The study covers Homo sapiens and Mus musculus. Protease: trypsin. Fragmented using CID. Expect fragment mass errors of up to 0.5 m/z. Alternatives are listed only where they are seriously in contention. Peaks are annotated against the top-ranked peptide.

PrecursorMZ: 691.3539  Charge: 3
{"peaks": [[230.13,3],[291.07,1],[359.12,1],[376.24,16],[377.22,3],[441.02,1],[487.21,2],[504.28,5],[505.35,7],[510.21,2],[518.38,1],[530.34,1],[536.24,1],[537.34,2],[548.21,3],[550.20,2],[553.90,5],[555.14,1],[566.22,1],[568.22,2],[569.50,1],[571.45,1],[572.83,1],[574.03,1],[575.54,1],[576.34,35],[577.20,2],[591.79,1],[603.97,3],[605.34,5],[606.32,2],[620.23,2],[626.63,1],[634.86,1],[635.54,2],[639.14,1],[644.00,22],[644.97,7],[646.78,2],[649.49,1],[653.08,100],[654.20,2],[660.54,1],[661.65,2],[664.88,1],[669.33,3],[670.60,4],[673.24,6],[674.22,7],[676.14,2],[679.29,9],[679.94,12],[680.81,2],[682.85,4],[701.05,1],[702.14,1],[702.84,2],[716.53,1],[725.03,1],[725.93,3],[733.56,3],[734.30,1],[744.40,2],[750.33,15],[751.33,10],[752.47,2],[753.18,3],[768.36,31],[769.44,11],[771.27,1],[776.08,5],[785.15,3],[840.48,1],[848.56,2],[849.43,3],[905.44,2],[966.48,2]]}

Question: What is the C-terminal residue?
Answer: K (lysine).

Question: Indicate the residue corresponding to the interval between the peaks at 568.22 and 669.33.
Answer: A difference of 101.11 is observed; it matches threonine (T), residue mass 101.05.

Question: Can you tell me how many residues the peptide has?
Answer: Residues: 17.

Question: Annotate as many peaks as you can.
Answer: y1+ (376.24), y1+ iso1 (377.22), y2+ (504.28), y7++ (510.21), y8++ (553.90), b5+ (568.22), y3+ (605.34), y3+ iso1 (606.32), y10-H2O++ (644.00), y10++ (653.08), b6+ (669.33), b7-H2O+ (750.33), b7+ (768.36), b7+ iso1 (769.44), y5+ (848.56), y6+ (905.44)

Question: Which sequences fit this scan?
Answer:
- THTEVTVPTSNGDQTQK[TMT6plex] - 0.99

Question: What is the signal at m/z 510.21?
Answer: m/z 510.21 = y7++; the last 7 residues (NGDQTQK), charge 2+.